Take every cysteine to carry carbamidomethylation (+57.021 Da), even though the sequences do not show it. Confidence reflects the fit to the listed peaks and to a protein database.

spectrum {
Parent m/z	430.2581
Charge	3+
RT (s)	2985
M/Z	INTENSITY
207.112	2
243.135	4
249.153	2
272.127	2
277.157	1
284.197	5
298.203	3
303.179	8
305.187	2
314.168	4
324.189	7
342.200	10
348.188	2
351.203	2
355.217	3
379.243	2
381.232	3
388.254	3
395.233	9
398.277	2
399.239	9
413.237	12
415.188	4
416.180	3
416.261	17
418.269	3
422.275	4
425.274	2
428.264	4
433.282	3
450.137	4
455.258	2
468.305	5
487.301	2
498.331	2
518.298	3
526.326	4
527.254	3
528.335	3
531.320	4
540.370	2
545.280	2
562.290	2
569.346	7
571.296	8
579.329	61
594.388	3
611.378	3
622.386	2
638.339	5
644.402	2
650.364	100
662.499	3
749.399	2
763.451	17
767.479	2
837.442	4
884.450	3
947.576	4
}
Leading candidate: EIVALIAYIQR
Certainty: 0.99
Modifications: none | Precursor mass error: -2.0 ppm | Share of listed intensity explained: 68% | Bond coverage: 8 of 10 | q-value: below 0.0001 | Order not fixed by the main ion series: E1-I2, Q10-R11
Matched peaks: b2 at 243.135, int(YI) at 277.157, int(IVA) at 284.197, y2 at 303.179, b3-H2O at 324.189, b3 at 342.200, b4-H2O at 395.233, y3-NH3 at 399.239, b4 at 413.237, y3 at 416.261, a5 at 498.331, b5 at 526.326, y4 at 579.329, y5 at 650.364, y6 at 763.451, y8 at 947.576

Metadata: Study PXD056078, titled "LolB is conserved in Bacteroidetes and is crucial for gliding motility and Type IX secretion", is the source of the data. Taxon: Flavobacterium johnsoniae. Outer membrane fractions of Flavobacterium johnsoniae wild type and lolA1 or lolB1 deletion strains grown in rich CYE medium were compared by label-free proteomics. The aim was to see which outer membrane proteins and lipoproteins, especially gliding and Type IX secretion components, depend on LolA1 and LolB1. Proteolytic enzyme: trypsin. Tandem mass spectra were obtained on timsTOF Pro.